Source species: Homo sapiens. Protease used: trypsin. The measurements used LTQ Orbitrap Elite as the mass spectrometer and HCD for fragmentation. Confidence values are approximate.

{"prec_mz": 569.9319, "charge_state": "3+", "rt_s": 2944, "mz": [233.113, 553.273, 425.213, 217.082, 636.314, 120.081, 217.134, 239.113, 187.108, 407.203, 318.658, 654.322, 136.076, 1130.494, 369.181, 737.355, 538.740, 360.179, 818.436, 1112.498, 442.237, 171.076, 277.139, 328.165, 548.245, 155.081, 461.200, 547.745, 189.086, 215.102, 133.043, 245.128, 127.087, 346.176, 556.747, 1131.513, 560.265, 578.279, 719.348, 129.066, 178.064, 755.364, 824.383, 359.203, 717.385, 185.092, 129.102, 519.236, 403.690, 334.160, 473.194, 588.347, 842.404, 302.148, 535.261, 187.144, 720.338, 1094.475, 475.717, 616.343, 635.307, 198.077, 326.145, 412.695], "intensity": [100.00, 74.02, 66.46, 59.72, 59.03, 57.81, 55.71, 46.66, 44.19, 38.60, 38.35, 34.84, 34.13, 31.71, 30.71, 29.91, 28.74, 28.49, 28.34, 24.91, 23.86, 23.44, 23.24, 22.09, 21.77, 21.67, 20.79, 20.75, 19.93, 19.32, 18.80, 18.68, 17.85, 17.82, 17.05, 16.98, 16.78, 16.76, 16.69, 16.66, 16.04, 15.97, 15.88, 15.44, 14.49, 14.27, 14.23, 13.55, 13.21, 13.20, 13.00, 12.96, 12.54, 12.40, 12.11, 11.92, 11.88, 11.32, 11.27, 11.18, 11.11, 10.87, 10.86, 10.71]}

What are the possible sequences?
HTSVQTTSSGSGPFTDV
How sure: high, 99%
Other contenders: none close

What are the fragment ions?
imm(F) (120.081), internal GP-CO (127.087), internal GP (155.081), internal TS-H2O (171.076), internal SV (187.108), internal TS (189.086), y2-H2O (215.102), internal TD (217.082), internal PF-CO (217.134), y2 (233.113), b2 (239.113), internal PF (245.128), b5^2 (277.139), internal GPF (302.148), b6-H2O^2 (318.658), b3 (326.145), internal PFT-H2O (328.165), y3 (334.160), internal PFT (346.176), b7-H2O^2 (369.181), b4-H2O (407.203), b8-H2O^2 (412.695), b4 (425.213), internal PFTD (461.200), b5-H2O (535.261), b5 (553.273), b12-H2O^2 (556.747), y5-H2O (560.265), y5 (578.279), y6 (635.307), b6-H2O (636.314), b6 (654.322), b7-H2O (737.355), b7 (755.364), b8-H2O (824.383), b8 (842.404), b12-H2O (1112.498), b12 (1130.494)

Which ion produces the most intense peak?
The m/z 233.113 peak is y2, meaning the last 2 residues (DV), charge 1+.

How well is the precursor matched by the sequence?
Since the calculated m/z is 569.9322, the error works out to -0.5 ppm.

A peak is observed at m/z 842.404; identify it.
m/z 842.404 = b8; the first 8 residues (HTSVQTTS), charge 1+.